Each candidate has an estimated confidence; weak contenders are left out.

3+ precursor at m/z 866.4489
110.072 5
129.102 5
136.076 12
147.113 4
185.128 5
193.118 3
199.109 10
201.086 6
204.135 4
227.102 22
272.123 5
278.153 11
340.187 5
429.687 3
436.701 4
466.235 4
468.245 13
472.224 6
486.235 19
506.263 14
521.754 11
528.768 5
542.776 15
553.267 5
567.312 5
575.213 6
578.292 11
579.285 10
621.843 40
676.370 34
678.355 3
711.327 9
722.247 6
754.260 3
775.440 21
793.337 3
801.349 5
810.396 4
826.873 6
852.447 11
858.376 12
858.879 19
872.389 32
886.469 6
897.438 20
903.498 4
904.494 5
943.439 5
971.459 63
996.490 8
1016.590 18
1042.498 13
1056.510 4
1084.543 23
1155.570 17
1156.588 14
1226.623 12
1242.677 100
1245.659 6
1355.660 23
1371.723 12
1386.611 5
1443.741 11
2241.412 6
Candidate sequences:
- ISHQGDYAVLAAEPELQVGIDIMK (secure, 99%)
Mods: none | Calculated monoisotopic mass: 2596.3207 Da | Precursor mass error: +1.6 ppm | Protein's organism: Homo sapiens | Observed mass: 2596.325 Da
Fragment matches:
y1 147.11
y2 278.15
y4 506.26
y6 676.37
y7 775.44
y8 903.50
y9 1016.59
y11 1242.68
y11++ 621.84
y12 1371.72
b4 466.24
b7 801.35
b8 872.39
b8++ 436.70
b9 971.46
b9++ 486.24
b10 1084.54
b10++ 542.78
b11 1155.57
b11++ 578.29
b12 1226.62
b13 1355.66
y1-H2O 129.10
y8-NH3 886.47
internal LA 185.13
internal EP-CO 199.11
internal AE 201.09
internal EP 227.10
internal AAE 272.12
internal PEL 340.19
internal PELQ 468.25
internal PELQV 567.31
immonium H 110.07
immonium Y 136.08

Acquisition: Sample: Homo sapiens. The fragmentation method was HCD.